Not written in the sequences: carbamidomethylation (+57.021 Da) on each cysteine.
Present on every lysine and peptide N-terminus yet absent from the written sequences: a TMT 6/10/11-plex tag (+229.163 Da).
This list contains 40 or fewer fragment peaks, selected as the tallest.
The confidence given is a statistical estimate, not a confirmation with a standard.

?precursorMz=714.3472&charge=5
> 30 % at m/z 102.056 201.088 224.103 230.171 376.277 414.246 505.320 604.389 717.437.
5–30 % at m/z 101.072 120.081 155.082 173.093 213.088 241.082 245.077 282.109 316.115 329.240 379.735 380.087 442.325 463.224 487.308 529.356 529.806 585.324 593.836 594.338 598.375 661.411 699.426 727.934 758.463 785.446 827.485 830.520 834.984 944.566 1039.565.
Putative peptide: VLSSTINNQVAEADEAAEEETPDS(ph)PGVEK (good, 90%)
Formula: C141[13C]8H242N35[15N]2O61P; Monoisotopic mass: 3566.6919 Da; Bonds covered: 11 of 28; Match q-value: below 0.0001; Source protein: Rho GTPase-activating protein 12 (Arhgap12, Q8C0D4)
Interpreted peaks: [(101.072, "imm Q"), (102.056, "imm E"), (155.082, "int PG"), (173.093, "int AE-CO"), (201.088, "int AE"), (213.088, "int PD"), (230.171, "intact tag"), (245.077, "int DE"), (316.115, "int EAD"), (329.240, "b1"), (376.277, "y1"), (379.735, "y5++"), (380.087, "int PDS(ph)"), (414.246, "y6-H3PO4++"), (442.325, "b2"), (487.308, "y2-H2O"), (505.320, "y2"), (529.356, "b3"), (598.375, "b4-H2O"), (604.389, "y3"), (661.411, "y4"), (699.426, "b5-H2O"), (717.437, "b5"), (758.463, "y5"), (827.485, "y6-H3PO4"), (830.520, "b6"), (944.566, "b7"), (1039.565, "y8-H3PO4")]

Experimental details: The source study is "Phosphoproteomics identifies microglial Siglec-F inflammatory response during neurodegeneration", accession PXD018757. Source species: Mus musculus. Conditions of this sample: method: TMT labelled, phosphopeptide enrichment, LC-MS/MS. Digested with trypsin. The data were collected using HCD fragmentation.